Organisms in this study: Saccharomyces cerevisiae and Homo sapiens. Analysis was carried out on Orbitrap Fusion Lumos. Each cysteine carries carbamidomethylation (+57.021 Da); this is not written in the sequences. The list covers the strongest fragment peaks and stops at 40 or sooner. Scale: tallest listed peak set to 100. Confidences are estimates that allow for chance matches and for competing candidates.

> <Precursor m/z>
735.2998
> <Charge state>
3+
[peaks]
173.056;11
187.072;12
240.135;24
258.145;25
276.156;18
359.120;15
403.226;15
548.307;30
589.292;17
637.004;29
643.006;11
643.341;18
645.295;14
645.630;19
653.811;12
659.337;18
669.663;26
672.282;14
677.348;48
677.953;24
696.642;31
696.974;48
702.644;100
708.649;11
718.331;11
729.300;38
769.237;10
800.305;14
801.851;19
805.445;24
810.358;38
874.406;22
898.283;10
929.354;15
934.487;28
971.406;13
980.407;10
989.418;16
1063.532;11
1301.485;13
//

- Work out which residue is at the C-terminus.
  Lysine [K].

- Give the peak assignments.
    173.056 b2
  187.072 int(GE)
  258.145 y2-H2O
  276.156 y2
  359.120 b4
  403.226 y7²⁺
  548.307 y5
  589.292 y10²⁺
  645.295 y11-NH3²⁺
  653.811 y11²⁺
  659.337 y6-H2O
  677.348 y6
  677.953 y17³⁺
  702.644 prec-H3PO4³⁺
  718.331 y12²⁺
  729.300 prec-H2O³⁺
  769.237 b7
  800.305 b8-H3PO4
  805.445 y7
  810.358 y14-H3PO4²⁺
  874.406 y15-H3PO4²⁺
  898.283 b8
  929.354 b9-H3PO4
  934.487 y8
  980.407 b18-H3PO4²⁺
  1063.532 y9
  1301.485 b12-H3PO4

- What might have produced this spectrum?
  GDGEKS[Phospho]DEENEEKEGSKEK 99%